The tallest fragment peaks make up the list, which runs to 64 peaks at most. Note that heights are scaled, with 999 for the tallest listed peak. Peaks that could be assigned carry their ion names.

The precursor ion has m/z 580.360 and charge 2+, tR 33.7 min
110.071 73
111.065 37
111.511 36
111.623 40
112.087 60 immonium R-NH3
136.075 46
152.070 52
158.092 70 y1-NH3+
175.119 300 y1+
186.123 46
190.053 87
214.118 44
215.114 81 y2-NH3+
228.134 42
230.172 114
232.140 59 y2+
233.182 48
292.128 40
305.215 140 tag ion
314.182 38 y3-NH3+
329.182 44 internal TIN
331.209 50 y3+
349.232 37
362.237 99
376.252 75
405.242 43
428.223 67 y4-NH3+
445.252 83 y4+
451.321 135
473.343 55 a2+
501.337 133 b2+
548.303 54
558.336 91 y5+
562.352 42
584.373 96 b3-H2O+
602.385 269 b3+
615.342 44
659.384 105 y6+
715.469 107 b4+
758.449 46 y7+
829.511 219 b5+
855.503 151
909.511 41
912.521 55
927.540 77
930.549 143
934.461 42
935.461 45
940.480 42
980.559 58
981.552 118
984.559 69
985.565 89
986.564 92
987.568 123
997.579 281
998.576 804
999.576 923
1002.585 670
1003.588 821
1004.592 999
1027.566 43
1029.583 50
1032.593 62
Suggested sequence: [TMTpro]-PVTINVGR (99%)
Chemical formula: C45[13C]7H91N13[15N]2O14; Bonds covered: 7 of 7; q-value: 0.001; Neutral mass: 1158.705 Da; Residues the ladder does not order: none

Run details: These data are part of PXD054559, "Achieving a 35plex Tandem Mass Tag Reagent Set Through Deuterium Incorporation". organism=Homo sapiens. Experimental condition: material: cells. The proteins had been digested by trypsin. The peptide ions were fragmented by HCD.